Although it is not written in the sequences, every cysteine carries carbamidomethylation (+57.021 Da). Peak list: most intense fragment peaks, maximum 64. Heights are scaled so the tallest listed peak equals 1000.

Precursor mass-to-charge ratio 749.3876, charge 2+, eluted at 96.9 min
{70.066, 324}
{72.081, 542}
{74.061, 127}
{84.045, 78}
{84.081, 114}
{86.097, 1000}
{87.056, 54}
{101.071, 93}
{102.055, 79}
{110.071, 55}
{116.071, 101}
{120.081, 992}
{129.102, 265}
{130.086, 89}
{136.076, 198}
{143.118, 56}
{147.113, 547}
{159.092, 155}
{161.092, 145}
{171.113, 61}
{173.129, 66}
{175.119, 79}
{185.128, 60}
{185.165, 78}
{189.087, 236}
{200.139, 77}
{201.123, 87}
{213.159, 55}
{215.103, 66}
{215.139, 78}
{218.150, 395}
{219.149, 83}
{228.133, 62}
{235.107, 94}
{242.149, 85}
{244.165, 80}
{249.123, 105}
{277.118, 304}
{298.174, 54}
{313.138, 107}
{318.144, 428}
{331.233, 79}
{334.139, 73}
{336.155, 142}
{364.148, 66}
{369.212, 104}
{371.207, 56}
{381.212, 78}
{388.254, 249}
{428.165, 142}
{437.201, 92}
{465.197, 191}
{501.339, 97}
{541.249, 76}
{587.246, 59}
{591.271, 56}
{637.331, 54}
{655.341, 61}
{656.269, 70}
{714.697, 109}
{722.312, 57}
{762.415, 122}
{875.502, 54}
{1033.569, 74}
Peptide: TSFEGTLNM[Oxidation]LGLAK (99%)
Molecular formula: C65H108N16O22S | Intensity explained: 70% | Bond coverage: 10 of 13 | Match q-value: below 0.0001 | Source protein: UDP-glucuronic acid decarboxylase 1 (CNAG_03322, J9VQK9) | Residues: 177-190 | Residues the ladder does not order: T1-S2, G5-T6, N8-M9
Annotated peaks:
147.113  y1
218.150  y2
331.233  y3
388.254  y4
501.339  y5
762.415  y7
875.502  y8
1033.569  y10
655.341  y12(2+)
189.087  b2
336.155  b3
465.197  b4
129.102  y1-H2O
130.086  y1-NH3
200.139  y2-H2O
201.123  y2-NH3
318.144  b3-H2O
74.061  a1
161.092  a2
437.201  a4
143.118  int(LG-CO)
171.113  int(LG)
185.128  int(LA)
215.139  int(TL)
228.133  int(LN)
235.107  int(SF)
242.149  int(GLA)
249.123  int(FE-CO)
277.118  int(FE)
334.139  int(FEG)
364.148  int(SFE)
84.045  immonium E-H2O
84.081  immonium K-NH3
86.097  immonium L/I
87.056  immonium N
102.055  immonium E
120.081  immonium F

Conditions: The sample originates from Cryptococcus neoformans VNI. Experimental condition: strain: clinical isolate 2807 (VNI); material: cytoplasmic protein extract of yeast cells; medium: minimal medium. The proteins were cleaved with trypsin. Run on Q Exactive HF.